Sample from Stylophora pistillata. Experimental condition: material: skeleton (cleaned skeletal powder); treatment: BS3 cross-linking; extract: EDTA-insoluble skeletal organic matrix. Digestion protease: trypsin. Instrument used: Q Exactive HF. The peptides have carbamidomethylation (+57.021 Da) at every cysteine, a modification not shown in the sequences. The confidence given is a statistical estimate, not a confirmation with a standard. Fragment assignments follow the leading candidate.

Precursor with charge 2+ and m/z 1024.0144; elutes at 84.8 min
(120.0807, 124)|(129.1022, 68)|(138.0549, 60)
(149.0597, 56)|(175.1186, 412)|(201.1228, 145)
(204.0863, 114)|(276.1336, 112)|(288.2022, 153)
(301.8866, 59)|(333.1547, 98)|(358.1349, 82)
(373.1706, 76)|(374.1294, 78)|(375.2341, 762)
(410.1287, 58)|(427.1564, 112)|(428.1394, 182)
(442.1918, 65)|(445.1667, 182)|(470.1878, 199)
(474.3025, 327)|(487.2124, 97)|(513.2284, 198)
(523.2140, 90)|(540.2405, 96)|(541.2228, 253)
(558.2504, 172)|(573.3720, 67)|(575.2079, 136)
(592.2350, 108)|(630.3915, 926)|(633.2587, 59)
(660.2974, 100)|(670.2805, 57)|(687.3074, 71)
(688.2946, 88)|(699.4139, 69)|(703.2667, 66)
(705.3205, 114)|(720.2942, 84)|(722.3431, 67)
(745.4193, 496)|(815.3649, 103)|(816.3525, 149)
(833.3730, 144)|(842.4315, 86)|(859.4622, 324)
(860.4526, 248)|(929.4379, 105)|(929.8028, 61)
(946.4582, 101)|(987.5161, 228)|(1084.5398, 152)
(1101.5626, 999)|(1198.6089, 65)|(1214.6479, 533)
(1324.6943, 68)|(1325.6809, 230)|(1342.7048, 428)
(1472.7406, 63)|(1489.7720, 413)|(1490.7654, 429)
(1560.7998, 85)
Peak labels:
y_1 175.12
y_2 288.20
y_3 375.23
y_4 474.30
y_5 573.37
y_6 630.39
y_7 745.42
y_8 859.46
y_9 987.52
y_10 1101.56
y_11 1214.65
y_12 1342.70
y_13 1489.77
y_14 1560.80
b_2 201.12
b_4 373.17
b_5 487.21
b_6 558.25
b_7 705.32
b_8 833.37
b_9 946.46
y_8-NH3 842.43
y_10-NH3 1084.54
y_12-H2O 1324.69
y_12-NH3 1325.68
y_13-NH3 1472.74
b_5-NH3 470.19
b_6-H2O 540.24
b_6-NH3 541.22
b_7-H2O 687.31
b_7-NH3 688.29
b_8-H2O 815.36
b_8-NH3 816.35
b_9-NH3 929.44
internal FQ 276.13
internal NAF 333.15
internal QNN[+0.9840] 358.13
internal SGDN 374.13
imm F 120.08
y_13 iso1 1490.77
Putative peptide: LSGDNAFQINQNN[+0.9840]GVVSLR (confidence 0.99)
Modifications: deamidation on N13; Elemental formula: C86H139N27O31; Calculated mass: 2046.0130 Da; Explained intensity: 80%; Cleavages seen: 16 of 18; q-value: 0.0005; Protein: Protocadherin Fat 4 (FAT4, A0A2B4T2G2); Species: Stylophora pistillata; Measured neutral mass: 2046.014 Da